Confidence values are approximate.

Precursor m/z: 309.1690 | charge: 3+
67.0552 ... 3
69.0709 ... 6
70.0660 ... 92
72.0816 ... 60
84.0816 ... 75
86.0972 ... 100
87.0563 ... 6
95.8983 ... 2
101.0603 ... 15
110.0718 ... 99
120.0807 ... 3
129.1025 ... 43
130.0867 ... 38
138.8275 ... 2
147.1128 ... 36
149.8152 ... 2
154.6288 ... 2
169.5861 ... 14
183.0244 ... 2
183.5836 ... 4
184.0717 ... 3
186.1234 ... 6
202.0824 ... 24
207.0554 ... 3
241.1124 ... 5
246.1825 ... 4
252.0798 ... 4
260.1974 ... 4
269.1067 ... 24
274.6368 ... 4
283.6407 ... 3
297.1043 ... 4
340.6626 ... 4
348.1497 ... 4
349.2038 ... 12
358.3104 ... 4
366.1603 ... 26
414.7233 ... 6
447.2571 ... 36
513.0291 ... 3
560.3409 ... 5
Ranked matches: {"PMHISNVK": 0.99}
PTMs: none
Theoretical neutral mass: 924.4851 Da
Mass error: +0.1 ppm
Explained intensity: 90%
Bonds covered: 7 of 7
Taxon: Helicobacter pylori
Observed mass: 924.485 Da
Order not fixed by the main ion series: none
Ions assigned:
147.1128 y1
246.1825 y2
447.2571 y4
560.3409 y5
349.2038 y6 2+
414.7233 y7 2+
366.1603 b3
183.5836 b3 2+
283.6407 b5 2+
340.6626 b6 2+
129.1025 y1-H2O
130.0867 y1-NH3
348.1497 b3-H2O
274.6368 b5-H2O 2+
184.0717 int SN-H2O
202.0824 int SN
241.1124 int MH-CO
269.1067 int MH
70.0660 Imm-P
72.0816 Imm-V
84.0816 Imm-K-NH3
86.0972 Imm-L/I
87.0563 Imm-N
110.0718 Imm-H

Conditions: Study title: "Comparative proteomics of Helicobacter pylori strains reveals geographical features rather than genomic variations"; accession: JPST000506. Sample details: organism: Helicobacter pylori. enzyme=trypsin.